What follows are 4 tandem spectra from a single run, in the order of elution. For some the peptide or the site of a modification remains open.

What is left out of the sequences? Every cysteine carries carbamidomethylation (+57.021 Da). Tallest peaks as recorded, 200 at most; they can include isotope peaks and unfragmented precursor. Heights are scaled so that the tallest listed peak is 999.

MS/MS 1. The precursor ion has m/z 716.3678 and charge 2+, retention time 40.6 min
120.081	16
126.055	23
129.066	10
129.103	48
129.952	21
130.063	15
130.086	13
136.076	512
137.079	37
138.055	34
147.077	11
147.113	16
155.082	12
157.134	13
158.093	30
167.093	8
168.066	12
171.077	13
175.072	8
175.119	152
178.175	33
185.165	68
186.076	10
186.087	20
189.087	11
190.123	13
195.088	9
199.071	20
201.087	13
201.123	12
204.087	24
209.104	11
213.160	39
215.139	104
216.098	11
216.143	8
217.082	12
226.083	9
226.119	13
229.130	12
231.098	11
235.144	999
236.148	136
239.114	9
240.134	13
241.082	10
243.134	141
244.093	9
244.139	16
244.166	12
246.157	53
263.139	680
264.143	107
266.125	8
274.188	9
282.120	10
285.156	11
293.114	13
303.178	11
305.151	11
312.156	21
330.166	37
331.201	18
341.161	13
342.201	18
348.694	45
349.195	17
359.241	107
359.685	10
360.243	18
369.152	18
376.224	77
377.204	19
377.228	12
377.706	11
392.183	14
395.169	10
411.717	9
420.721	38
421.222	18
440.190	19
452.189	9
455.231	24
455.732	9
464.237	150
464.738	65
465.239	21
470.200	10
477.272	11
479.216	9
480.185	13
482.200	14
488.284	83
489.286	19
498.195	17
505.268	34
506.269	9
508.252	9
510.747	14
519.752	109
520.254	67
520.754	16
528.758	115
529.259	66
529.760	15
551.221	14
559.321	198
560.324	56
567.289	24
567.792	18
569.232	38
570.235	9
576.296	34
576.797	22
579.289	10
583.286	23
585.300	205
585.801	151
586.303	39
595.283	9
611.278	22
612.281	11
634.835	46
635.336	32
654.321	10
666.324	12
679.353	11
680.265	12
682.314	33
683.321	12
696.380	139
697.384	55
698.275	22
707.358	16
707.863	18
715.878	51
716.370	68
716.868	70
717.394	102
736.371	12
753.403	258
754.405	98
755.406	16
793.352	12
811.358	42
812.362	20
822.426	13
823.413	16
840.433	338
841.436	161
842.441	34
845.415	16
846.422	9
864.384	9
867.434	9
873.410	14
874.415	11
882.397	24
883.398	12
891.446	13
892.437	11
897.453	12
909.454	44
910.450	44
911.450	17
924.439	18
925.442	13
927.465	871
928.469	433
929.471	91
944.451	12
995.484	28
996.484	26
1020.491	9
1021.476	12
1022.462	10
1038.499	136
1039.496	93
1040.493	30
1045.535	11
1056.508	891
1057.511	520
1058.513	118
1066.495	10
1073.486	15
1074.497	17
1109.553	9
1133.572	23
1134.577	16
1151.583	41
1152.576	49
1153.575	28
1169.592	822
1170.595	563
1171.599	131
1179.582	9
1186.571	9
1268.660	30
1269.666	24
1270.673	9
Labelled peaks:
- y1, 175.119
- y2, 246.157
- y3, 359.241
- y4, 488.284
- y5, 559.321
- y6, 696.380
- y6^2, 348.694
- y7, 753.403
- y7^2, 377.204
- y8, 840.433
- y8^2, 420.721
- y9, 927.465
- y9^2, 464.237
- y10, 1056.508
- y10^2, 528.758
- y11, 1169.592
- y11^2, 585.300
- y12, 1268.660
- y12^2, 634.835
- b2, 263.139
- b3, 376.224
- b4, 505.268
- b8, 873.410
- b9, 944.451
- b10, 1073.486
- b11, 1186.571
- y1-17, 158.093
- y2-17, 229.130
- y6-17, 679.353
- y7-17, 736.371
- y8-18, 822.426
- y8-17, 823.413
- y8-18^2, 411.717
- y9-18, 909.454
- y9-18^2, 455.231
- y10-18, 1038.499
- y10-18^2, 519.752
- y11-18, 1151.583
- y11-17, 1152.576
- y11-18^2, 576.296
- a2, 235.144
- a4, 477.272
- a8, 845.415
- p-18^2, 707.358
- p^2, 716.370
- int(SS-28), 147.077
- int(GH-28), 167.093
- int(SS), 175.072
- int(VI-28), 185.165
- int(ES-28), 189.087
- int(GH), 195.088
- int(ES-18), 199.071
- int(AE), 201.087
- int(HA), 209.104
- int(VI), 213.160
- int(IE-28), 215.139
- int(ES), 217.082
- int(IE), 243.134
- int(GHA), 266.125
- int(SGH), 282.120
- int(IES-18), 312.156
- int(IES), 330.166
- int(VIE), 342.201
- int(SSGH), 369.152
- int(GHAE), 395.169
- imm(Y), 136.076
- imm(Y) M+1, 137.079
- int(IE-28) M+1, 216.143
- a2 M+1, 236.148
- int(IE) M+1, 244.139
- b2 M+1, 264.143
- y6^2 M+1, 349.195
- y3 M+1, 360.243
- b3 M+1, 377.228
- y7^2 M+1, 377.706
- y8^2 M+1, 421.222
- y9-18^2 M+1, 455.732
- y9^2 M+1, 464.738
- y9^2 M+2, 465.239
- y4 M+1, 489.286
- b4 M+1, 506.269
- y10-18^2 M+1, 520.254
- y10-18^2 M+2, 520.754
- y10^2 M+1, 529.259
- y10^2 M+2, 529.760
- y5 M+1, 560.324
- y11-18^2 M+1, 576.797
- y11^2 M+1, 585.801
- y11^2 M+2, 586.303
- y12^2 M+1, 635.336
- y6 M+1, 697.384
- p-18^2 M+1, 707.863
- p^2 M+1, 716.868
- y7 M+1, 754.405
- y7 M+2, 755.406
- y8 M+1, 841.436
- y8 M+2, 842.441
- a8 M+1, 846.422
- b8 M+1, 874.415
- y9-18 M+1, 910.450
- y9-18 M+2, 911.450
- y9 M+1, 928.469
- y9 M+2, 929.471
- y10-18 M+1, 1039.496
- y10-18 M+2, 1040.493
- y10 M+1, 1057.511
- y10 M+2, 1058.513
- b10 M+1, 1074.497
- y11-17 M+1, 1153.575
- y11 M+1, 1170.595
- y11 M+2, 1171.599
- y12 M+1, 1269.666
- y12 M+2, 1270.673
First choice: YVIESSGHAELAR (99%)

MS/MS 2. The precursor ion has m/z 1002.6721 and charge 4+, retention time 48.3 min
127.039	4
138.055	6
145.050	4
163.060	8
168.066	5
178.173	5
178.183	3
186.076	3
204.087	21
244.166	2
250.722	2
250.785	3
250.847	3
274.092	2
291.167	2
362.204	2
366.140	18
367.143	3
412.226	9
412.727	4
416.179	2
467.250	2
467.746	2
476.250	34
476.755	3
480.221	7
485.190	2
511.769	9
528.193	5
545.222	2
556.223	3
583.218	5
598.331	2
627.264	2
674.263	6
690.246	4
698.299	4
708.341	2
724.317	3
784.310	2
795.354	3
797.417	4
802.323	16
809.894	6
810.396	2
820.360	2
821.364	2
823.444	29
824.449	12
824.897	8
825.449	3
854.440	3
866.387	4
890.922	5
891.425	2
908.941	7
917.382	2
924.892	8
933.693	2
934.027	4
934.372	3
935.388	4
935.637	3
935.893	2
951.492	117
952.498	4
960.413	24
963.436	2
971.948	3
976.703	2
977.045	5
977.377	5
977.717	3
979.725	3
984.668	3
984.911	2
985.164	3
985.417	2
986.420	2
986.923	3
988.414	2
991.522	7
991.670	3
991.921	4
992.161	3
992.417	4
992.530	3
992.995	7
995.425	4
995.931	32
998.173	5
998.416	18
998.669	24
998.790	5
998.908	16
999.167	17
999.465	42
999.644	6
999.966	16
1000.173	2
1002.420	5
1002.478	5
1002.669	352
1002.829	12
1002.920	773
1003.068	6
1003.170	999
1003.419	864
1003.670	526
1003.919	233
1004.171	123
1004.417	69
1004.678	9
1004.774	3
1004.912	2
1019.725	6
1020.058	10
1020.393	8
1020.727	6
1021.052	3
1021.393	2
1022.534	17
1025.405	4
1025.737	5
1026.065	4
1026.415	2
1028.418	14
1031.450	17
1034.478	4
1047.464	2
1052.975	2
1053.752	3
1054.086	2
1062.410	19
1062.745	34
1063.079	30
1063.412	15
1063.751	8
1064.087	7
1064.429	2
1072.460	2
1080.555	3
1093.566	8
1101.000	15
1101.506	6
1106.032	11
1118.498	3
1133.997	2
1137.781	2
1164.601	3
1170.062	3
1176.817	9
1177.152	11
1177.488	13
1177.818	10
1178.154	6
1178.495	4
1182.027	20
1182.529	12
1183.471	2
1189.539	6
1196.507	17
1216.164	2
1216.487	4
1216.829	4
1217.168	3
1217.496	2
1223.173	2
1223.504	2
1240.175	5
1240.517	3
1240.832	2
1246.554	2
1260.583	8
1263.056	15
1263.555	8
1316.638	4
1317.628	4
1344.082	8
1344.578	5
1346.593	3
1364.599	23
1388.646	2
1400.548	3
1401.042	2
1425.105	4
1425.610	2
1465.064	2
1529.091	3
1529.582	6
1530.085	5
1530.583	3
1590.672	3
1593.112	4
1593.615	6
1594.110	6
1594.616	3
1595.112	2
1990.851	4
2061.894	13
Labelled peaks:
- y3, 291.167
- y4, 362.204
- y6, 598.331
- y9, 823.444
- y9^2, 412.226
- y11, 1080.555
- y31^3, 1176.817
- y35^4, 984.911
- b5, 480.221
- b8, 820.360
- b9, 935.388
- b24^3, 933.693
- b25^3, 976.703
- b26^2, 1529.091
- b26^3, 1019.725
- b27^2, 1593.112
- b27^3, 1062.410
- b32^3, 1216.164
- y10-18^2, 467.250
- y10-17^2, 467.746
- b9-18, 917.382
- p-18^4, 998.173
- p-17^4, 998.416
- p^4, 1002.669
- y9^2 M+1, 412.727
- b8 M+1, 821.364
- y9 M+1, 824.449
- y9 M+2, 825.449
- b24^3 M+1, 934.027
- b25^3 M+1, 977.045
- b25^3 M+2, 977.377
- b25^3 M+3, 977.717
- y35^4 M+1, 985.164
- y35^4 M+2, 985.417
- p-17^4 M+1, 998.669
- p^4 M+1, 1002.920
- p^4 M+2, 1003.170
- p^4 M+3, 1003.419
- b26^3 M+1, 1020.058
- b26^3 M+2, 1020.393
- b26^3 M+3, 1020.727
- b27^3 M+1, 1062.745
- b27^3 M+2, 1063.079
- b27^3 M+3, 1063.412
- y31^3 M+1, 1177.152
- y31^3 M+2, 1177.488
- y31^3 M+3, 1177.818
- b26^2 M+1, 1529.582
- b26^2 M+2, 1530.085
- b26^2 M+3, 1530.583
- b27^2 M+1, 1593.615
- b27^2 M+2, 1594.110
- b27^2 M+3, 1594.616
First choice: AAEAHPQDDHVEEECFHDCSASFEEEQPGAHVAGSK (60%); none of these (40%)

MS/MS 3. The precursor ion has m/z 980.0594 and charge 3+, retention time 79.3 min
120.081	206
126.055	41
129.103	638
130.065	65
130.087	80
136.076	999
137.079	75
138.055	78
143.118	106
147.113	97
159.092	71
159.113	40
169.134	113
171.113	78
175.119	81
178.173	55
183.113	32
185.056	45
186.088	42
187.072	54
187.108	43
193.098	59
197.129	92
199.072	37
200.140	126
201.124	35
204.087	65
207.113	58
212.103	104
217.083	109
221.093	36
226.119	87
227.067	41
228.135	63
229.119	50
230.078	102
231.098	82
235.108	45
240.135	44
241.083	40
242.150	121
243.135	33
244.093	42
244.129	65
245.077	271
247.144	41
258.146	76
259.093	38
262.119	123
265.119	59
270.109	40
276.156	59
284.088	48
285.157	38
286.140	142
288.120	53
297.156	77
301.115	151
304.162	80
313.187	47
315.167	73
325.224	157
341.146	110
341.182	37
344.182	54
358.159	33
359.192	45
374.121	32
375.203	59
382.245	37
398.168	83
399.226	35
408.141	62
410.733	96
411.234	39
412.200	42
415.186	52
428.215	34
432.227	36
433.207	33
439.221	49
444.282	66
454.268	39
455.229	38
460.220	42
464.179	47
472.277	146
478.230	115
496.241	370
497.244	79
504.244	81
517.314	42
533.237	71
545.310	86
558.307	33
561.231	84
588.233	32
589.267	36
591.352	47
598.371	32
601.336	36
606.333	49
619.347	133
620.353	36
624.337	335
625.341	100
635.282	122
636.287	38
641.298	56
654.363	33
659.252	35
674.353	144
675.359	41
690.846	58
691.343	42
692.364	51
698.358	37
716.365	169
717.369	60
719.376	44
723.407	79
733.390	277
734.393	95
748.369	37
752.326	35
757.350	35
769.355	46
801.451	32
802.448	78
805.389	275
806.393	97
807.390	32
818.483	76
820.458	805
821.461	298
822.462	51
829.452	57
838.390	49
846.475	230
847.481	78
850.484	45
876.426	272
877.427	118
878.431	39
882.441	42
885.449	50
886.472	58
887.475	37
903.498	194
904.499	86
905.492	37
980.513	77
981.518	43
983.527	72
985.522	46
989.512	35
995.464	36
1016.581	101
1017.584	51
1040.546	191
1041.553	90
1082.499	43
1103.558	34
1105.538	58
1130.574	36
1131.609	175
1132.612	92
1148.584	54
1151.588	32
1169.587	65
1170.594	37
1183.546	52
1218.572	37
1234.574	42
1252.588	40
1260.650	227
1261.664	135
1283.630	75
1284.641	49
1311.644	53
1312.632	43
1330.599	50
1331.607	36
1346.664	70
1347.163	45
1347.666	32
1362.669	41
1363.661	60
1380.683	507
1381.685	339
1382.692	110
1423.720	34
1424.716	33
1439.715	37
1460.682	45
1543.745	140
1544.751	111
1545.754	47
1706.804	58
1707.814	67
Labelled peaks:
- y1, 175.119
- y2, 304.162
- y3, 433.207
- y4, 504.244
- y5, 635.282
- y6, 748.369
- y7, 805.389
- y8, 876.426
- y9, 989.512
- y10, 1103.558
- y11, 1218.572
- b2, 245.077
- b3, 358.159
- b4, 415.186
- b6, 659.252
- y12-17, 1330.599
- b2-18, 227.067
- a2, 217.083
- y5 M+1, 636.287
- y7 M+1, 806.393
- y7 M+2, 807.390
- y8 M+1, 877.427
- y8 M+2, 878.431
- y12-17 M+1, 1331.607
First choice: EDIGDEDEGEEDEEEDNLAGIMAEER (90%)

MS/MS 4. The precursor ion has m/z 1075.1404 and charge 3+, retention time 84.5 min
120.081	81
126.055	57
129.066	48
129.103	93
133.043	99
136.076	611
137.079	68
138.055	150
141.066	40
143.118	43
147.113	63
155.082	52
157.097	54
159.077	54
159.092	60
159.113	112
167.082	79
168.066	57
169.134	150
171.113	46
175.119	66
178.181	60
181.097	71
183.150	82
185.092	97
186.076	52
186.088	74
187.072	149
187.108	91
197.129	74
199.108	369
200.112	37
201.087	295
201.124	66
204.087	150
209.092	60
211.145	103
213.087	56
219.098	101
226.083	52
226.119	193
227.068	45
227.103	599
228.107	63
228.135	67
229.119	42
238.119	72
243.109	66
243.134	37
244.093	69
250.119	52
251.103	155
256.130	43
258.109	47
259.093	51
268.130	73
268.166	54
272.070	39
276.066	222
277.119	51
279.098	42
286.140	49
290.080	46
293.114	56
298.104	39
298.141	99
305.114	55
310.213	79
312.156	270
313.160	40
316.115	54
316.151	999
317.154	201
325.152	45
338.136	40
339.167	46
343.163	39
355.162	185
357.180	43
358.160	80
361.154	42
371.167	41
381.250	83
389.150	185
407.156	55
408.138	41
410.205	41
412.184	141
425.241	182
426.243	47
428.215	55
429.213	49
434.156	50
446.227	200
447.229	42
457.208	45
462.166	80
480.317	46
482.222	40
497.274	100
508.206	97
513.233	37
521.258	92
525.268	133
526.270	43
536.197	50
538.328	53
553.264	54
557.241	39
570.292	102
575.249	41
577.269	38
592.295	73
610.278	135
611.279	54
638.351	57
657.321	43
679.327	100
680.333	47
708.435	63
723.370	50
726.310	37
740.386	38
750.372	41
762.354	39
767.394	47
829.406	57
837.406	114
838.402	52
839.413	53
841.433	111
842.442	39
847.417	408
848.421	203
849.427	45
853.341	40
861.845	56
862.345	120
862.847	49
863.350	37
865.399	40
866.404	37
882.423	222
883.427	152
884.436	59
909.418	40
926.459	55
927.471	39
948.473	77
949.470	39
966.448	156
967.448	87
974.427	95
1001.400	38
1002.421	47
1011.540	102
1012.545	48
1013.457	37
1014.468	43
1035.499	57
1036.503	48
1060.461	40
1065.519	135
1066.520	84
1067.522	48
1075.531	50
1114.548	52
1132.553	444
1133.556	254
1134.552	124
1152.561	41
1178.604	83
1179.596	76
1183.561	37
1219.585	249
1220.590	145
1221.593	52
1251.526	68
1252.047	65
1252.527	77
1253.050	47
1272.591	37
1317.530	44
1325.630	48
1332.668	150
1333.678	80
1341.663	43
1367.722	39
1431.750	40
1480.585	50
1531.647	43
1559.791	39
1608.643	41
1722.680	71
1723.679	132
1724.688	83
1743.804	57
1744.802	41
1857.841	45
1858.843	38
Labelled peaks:
- y1, 175.119
- y3, 482.222
- y5, 610.278
- y7, 837.406
- y8, 966.448
- y9, 1065.519
- y10, 1178.604
- y11, 1341.663
- y15, 1743.804
- y16, 1857.841
- b2, 187.108
- b4, 462.166
- b5, 575.249
- b5-18, 557.241
- b15-17^2, 853.341
- a2, 159.113
- imm(F), 120.081
- imm(C(cam)), 133.043
- imm(Y), 136.076
- imm(Y) M+1, 137.079
- y5 M+1, 611.279
- y8 M+1, 967.448
- y9 M+1, 1066.520
- y9 M+2, 1067.522
- y15 M+1, 1744.802
- y16 M+1, 1858.843
First choice: SVCDLFPSYCHNGGQCYLVENIGAFCR (90%)

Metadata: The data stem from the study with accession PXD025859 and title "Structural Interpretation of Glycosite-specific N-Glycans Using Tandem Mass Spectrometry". Experimental condition: organism: Mus musculus; material: brain; treatment: hexosaminidase. The protease here was trypsin. Fragmentation by HCD; spectra measured on Orbitrap Fusion Lumos.